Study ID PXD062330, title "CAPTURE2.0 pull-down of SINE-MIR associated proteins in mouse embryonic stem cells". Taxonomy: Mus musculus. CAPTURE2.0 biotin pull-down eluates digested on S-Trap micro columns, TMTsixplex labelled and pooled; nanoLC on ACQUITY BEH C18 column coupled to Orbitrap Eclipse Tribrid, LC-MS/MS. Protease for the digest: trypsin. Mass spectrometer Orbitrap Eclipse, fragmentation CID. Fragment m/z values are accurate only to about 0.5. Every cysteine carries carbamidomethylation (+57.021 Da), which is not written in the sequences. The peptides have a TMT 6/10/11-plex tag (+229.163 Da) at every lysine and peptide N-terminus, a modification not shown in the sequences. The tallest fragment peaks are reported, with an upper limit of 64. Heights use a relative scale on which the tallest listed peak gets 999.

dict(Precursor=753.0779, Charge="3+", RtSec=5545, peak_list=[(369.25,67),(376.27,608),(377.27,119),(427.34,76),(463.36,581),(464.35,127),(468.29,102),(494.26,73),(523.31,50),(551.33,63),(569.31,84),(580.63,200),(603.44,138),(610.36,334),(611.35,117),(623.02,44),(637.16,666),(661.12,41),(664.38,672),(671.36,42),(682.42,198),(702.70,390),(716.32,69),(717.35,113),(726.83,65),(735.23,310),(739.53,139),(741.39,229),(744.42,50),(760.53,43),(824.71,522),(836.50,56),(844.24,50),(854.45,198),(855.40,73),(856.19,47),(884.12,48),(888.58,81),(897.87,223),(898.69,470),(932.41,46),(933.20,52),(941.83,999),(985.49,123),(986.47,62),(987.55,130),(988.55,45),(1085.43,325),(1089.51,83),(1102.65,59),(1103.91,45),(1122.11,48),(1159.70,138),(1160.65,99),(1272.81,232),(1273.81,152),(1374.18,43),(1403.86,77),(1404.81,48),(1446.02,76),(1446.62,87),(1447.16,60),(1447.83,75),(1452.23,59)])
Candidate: FLILGDVDGLMDEFSK - almost certain
Chemical formula: C98[13C]8H167N19[15N]2O30S
Theoretical neutral mass: 2256.2118 Da
Intensity explained: 62%
Backbone bonds with an ion: 11 of 15
Stretches of unproven order: F1-I3, L4-D6
Peak annotations: 376.27: y1 +K; 463.36: y2 +S; 610.36: y3 +F; 739.53: y4 +E; 854.45: y5 +D; 985.49: y6 +M; 603.44: b3 +FLI; 888.58: b6 +LGD; 987.55: b7 +V; 1102.65: b8 +D; 1159.70: b9 +G; 580.63: b9++; 1272.81: b10 +L; 637.16: b10++; 1403.86: b11 +M; 702.70: b11++; 824.71: b13++ +DE; 897.87: b14++ +F; 941.83: b15++ +S; 836.50: y5-H2O; 569.31: y8-H2O++; 464.35: y2 13C; 611.35: y3 13C; 855.40: y5 13C; 986.47: y6 13C; 988.55: b7 13C; 1160.65: b9 13C; 1273.81: b10 13C; 1404.81: b11 13C